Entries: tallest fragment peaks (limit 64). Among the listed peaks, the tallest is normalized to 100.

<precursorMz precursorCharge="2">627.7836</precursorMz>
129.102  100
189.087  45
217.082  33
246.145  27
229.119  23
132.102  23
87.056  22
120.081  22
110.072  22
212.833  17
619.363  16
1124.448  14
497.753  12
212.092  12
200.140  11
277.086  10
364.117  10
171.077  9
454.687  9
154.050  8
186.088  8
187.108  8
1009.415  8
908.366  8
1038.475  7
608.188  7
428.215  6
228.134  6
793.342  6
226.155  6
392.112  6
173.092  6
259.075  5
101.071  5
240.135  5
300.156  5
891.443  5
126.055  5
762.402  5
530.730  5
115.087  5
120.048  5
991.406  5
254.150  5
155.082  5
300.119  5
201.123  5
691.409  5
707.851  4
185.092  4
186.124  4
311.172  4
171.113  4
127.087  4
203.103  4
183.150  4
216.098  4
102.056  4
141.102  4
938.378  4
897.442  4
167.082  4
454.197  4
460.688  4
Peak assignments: 87.056 -> Imm-N; 102.056 -> Imm-E; 132.102 -> y(1); 189.087 -> a(2); 217.082 -> b(2); 228.134 -> y(2)-18; 229.119 -> y(2)-17; 246.145 -> y(2); 300.119 -> b(3)-64; 300.156 -> y(3)-17; 364.117 -> b(3); 392.112 -> int M[+15.9949]ED; 460.688 -> b(8)-18^2+; 608.188 -> b(5); 762.402 -> y(7); 891.443 -> y(8); 938.378 -> b(8); 991.406 -> b(9)-18; 1009.415 -> b(9); 1038.475 -> y(9)
Best match: SEM[+15.9949]EDKTTANL (confidence 99%)
Modifications: oxidation on M3; Theoretical neutral mass: 1253.5445 Da; Precursor error: +6.5 ppm; Intensity explained: 38%; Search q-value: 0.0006; Source protein: 3'-5' RNA helicase YTHDC2 (YTHDC2, Q9H6S0); Protein's organism: Homo sapiens; Observed mass: 1253.553 Da

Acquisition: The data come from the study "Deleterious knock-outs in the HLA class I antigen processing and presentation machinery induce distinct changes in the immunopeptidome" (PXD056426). Origin (species): Homo sapiens. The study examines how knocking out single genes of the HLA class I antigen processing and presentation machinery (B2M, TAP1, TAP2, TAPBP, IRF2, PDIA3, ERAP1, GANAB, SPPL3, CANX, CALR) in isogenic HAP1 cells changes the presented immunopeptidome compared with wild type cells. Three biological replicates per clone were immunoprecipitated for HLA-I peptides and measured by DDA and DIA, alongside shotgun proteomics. Sample details: strain: HAP1; material: cultured cells; extract: HLA class I immunopeptides (W6/32 immunoprecipitation). Was there a digestion step? No, the peptides were measured without protease treatment. The mass spectrometer used was Q Exactive HF, with HCD as the fragmentation method.